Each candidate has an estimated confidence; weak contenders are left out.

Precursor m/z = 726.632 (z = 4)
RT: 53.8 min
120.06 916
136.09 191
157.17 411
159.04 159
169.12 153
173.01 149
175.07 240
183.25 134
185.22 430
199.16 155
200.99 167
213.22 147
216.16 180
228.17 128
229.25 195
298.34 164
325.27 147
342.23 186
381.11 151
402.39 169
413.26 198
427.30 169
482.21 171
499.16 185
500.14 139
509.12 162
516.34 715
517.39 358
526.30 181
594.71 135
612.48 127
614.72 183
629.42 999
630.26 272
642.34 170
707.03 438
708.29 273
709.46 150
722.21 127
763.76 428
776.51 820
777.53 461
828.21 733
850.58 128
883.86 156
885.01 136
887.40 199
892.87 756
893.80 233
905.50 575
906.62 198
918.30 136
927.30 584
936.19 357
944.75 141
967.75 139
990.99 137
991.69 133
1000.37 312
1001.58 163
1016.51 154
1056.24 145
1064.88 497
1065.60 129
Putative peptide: ALLDIISHNAHLNLEESQEFLNNLR
Probability: 0.99
Chemical formula: C127H203N37O41; Matched intensity: 60%; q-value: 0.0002; Observed mass: 2902.499 Da; Order taken from the database: A1-L2, I6-N13, N23-L24
Fragment annotation:
120.06 916 Imm-F
136.09 191 unassigned
157.17 411 a2 or y1-H2O
159.04 159 unassigned
169.12 153 unassigned
173.01 149 unassigned
175.07 240 y1
183.25 134 unassigned
185.22 430 b2
199.16 155 unassigned
200.99 167 unassigned
213.22 147 unassigned
216.16 180 unassigned
228.17 128 unassigned
229.25 195 unassigned
298.34 164 b3
325.27 147 unassigned
342.23 186 unassigned
381.11 151 unassigned
402.39 169 y3
413.26 198 b4
427.30 169 unassigned
482.21 171 unassigned
499.16 185 unassigned
500.14 139 unassigned
509.12 162 unassigned
516.34 715 y4
517.39 358 unassigned
526.30 181 b5
594.71 135 unassigned
612.48 127 unassigned
614.72 183 unassigned
629.42 999 y5
630.26 272 y5 isotope
642.34 170 unassigned
707.03 438 b13++
708.29 273 unassigned
709.46 150 unassigned
722.21 127 precursor-H2O++++
763.76 428 b14++
776.51 820 y6
777.53 461 y6 isotope
828.21 733 b15++
850.58 128 unassigned
883.86 156 unassigned
885.01 136 unassigned
887.40 199 unassigned
892.87 756 b16++
893.80 233 unassigned
905.50 575 y7
906.62 198 y7 isotope
918.30 136 unassigned
927.30 584 unassigned
936.19 357 b17++
944.75 141 unassigned
967.75 139 unassigned
990.99 137 unassigned
991.69 133 unassigned
1000.37 312 b18++
1001.58 163 unassigned
1016.51 154 y8-NH3
1056.24 145 unassigned
1064.88 497 b19++
1065.60 129 unassigned

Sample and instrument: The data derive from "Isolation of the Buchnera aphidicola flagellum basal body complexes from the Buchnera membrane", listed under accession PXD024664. Taxon: Buchnera aphidicola str. APS (Acyrthosiphon pisum). Protease for the digest: trypsin. MS/MS acquired on Orbitrap Fusion. Fragments were measured at unit resolution, so match them within 0.5 m/z.